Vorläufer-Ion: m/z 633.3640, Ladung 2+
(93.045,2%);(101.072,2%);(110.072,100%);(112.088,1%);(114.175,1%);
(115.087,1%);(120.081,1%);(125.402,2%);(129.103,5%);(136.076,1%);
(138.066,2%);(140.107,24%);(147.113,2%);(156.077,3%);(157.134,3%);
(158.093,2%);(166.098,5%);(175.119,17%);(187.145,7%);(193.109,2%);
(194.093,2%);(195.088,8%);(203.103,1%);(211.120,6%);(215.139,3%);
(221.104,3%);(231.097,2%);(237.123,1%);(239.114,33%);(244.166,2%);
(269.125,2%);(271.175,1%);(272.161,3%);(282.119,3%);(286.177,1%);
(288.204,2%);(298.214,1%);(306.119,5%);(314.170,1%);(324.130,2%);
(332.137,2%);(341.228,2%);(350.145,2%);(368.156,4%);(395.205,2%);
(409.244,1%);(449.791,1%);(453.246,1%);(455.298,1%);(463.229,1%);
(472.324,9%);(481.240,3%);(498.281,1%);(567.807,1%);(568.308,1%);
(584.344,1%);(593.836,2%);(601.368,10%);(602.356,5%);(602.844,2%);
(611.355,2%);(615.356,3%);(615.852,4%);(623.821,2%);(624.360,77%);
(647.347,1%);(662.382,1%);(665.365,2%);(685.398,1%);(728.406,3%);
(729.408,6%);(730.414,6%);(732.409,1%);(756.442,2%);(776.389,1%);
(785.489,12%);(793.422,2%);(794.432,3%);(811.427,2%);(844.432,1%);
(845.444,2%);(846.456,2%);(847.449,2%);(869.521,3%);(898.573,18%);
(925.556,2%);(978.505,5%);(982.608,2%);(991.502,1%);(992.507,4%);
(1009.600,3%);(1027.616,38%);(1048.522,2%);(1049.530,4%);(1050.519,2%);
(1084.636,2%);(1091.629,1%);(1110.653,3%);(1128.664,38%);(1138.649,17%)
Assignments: H immonium 110.072; R-NH3 immonium 112.088; y1-NH3 158.093; y1 175.119; internal-TE-CO 203.103; a2 211.120; b2-H2O 221.104; internal-TE 231.097; b2 239.114; y2-NH3 271.175; internal-K[+56.0262]E-CO 286.177; y2 288.204; internal-LK[+56.0262] 298.214; internal-K[+56.0262]E 314.170; b3-H2O 350.145; b3 368.156; y6++ 449.791; a4 453.246; y3-NH3 455.298; b4-H2O 463.229; y3 472.324; b4 481.240; y4-NH3 584.344; y4 601.368; p-H2O++ 624.360; b5-H2O 647.347; b5 665.365; b6-H2O 776.389; y5 785.489; y6 898.573; y7-H2O 1009.600; y7 1027.616; y8-H2O 1110.653; y8 1128.664
Best candidate: HTELK[+56.0262]EK[+56.0262]LR
Conf.: fairly confident
Next best: none found
PTMs: propionylation on K5 and propionylation on K7
Formula: C56H96N16O17
Theoretical neutral mass: 1264.7139 Da
Error: -0.4 ppm
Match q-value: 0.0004
Protein: Alpha-2-macroglobulin receptor-associated protein (LRPAP1, P30533)
Protein positions: 221-229
Species: Homo sapiens
Stretches of unproven order: none

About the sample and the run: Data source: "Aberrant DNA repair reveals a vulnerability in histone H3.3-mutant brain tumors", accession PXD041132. The sample analysed here came from Homo sapiens. The sample: strain: U2OS; material: cells (histone gel bands from total extract). Peptides were produced with trypsin as the protease. The peptide ions were fragmented by HCD; the mass spectrometer was Q Exactive HF.